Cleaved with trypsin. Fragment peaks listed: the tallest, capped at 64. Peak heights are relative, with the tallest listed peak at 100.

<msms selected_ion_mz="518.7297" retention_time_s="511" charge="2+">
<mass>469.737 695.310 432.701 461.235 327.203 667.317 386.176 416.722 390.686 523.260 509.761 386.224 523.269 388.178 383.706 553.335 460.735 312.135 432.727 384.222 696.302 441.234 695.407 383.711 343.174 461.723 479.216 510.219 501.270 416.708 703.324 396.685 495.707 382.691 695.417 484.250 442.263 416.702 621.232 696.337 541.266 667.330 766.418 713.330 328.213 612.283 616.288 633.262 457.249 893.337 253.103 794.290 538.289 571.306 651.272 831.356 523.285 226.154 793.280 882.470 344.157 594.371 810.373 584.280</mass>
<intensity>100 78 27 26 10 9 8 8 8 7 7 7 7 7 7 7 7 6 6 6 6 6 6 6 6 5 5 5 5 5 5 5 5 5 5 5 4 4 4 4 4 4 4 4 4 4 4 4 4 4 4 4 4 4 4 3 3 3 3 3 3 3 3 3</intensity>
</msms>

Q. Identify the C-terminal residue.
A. K (lysine).

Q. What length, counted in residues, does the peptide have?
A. A total of 9 residues.

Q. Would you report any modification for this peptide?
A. Yes, it carries phosphorylation on T7.

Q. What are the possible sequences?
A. GDGRPET(+79.97)PK
Confidence in the match: very high, 99%

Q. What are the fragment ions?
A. {"y5": 651.272, "y7 2+": 432.701, "b4": 386.176, "b6": 612.283, "b7": 793.280, "y2-H2O": 226.154, "y3-H3PO4": 327.203, "y5-H2O": 633.262, "y7-H3PO4": 766.418, "y7-H3PO4 2+": 383.711, "y8-H3PO4 2+": 441.234, "b7-H3PO4": 695.310, "b8-H3PO4 2+": 396.685, "a6": 584.280, "parent-H3PO4 2+": 469.737, "parent-NH3 2+": 510.219}